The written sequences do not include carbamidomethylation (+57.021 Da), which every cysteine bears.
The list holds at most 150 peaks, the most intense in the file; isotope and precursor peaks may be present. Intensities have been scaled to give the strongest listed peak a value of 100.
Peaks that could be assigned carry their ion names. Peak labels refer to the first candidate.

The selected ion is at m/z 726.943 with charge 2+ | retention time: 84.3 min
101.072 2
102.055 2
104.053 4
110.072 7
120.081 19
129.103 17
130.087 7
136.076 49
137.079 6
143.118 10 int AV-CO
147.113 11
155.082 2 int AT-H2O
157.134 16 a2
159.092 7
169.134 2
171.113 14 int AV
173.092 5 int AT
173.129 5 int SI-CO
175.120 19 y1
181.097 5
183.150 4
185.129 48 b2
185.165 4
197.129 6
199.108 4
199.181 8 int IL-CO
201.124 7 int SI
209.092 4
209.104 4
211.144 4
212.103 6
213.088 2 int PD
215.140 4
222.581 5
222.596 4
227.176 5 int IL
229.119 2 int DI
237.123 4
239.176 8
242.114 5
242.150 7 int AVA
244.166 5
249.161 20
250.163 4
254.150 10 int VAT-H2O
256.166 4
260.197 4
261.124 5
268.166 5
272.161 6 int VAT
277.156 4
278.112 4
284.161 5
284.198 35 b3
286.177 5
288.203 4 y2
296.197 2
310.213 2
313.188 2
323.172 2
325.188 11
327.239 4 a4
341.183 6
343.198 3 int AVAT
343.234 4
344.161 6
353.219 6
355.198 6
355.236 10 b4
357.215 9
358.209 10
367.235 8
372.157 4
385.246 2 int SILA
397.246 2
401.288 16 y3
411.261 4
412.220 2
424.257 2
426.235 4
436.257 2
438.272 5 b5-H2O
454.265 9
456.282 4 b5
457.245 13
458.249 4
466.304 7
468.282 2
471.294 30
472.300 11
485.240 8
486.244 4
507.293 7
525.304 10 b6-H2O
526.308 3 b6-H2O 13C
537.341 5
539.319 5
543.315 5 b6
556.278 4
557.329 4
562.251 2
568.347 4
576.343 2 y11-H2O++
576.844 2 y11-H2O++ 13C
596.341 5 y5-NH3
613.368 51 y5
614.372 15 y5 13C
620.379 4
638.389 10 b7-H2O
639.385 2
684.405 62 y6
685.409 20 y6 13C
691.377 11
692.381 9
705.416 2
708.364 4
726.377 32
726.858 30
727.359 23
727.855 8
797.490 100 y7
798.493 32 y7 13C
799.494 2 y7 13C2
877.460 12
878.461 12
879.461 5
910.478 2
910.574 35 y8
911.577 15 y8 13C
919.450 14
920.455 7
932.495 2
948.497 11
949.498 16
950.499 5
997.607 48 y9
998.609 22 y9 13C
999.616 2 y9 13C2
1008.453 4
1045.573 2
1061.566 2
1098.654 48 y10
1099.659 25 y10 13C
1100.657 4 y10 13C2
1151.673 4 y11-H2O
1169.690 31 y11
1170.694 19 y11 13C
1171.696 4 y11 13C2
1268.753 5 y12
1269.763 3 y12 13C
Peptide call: LAVATSILAPDILR - very strong, 99%
PTMs: none; Share of listed intensity explained: 54%; Protein: Rho guanine nucleotide exchange factor 10-like protein (ARHGEF10L, Q9HCE6); Protein positions: 1119-1132; Measured neutral mass: 1451.871 Da

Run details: Derived from Homo sapiens. The technique used to fragment the peptides was HCD.